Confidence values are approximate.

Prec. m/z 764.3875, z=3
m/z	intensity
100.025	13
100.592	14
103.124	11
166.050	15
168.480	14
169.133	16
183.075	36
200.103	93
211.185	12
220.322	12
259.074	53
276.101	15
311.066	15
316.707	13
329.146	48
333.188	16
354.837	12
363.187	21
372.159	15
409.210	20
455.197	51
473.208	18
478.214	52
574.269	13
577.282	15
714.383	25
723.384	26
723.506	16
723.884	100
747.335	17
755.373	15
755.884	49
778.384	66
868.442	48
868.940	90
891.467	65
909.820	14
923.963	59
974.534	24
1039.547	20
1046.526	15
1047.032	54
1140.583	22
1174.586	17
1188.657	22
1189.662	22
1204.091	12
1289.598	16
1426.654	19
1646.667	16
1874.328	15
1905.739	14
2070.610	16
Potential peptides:
  AQEVQPVIHDLNEQLVDSEK - 0.90
PTMs: none
Molecular formula: C98H159N27O36
Intensity explained: 35%
Cleavages seen: 9 of 19
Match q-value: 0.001
Protein match: Na(+)/H(+) antiporter (CD630_26691, Q183A2)
Protein positions: 463-482
Organism: Clostridioides difficile
Observed mass: 2290.141 Da
Peaks accounted for: b2 at 200.10, y15^2+ isotope at 868.94, y16-NH3^2+ at 923.96, y4 at 478.21, y15^2+ at 868.44, b3 at 329.15, b2-NH3 at 183.08, y3 at 363.19, y12 at 1426.65, y10 at 1174.59, y11 at 1289.60, y18^2+ at 1046.53, y5 at 577.28

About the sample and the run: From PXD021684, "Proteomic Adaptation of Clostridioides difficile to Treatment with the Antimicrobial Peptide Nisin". The sample originates from Clostridioides difficile 630. Conditions of this sample: strain: 630Δerm; genotype: wild type; material: cells; medium: brain heart infusion; treatment: none (control, before nisin); time: 0 min; extract: membrane fraction; method: Q Exactive, top10 DDA. Digestion: trypsin. Acquired with HCD fragmentation.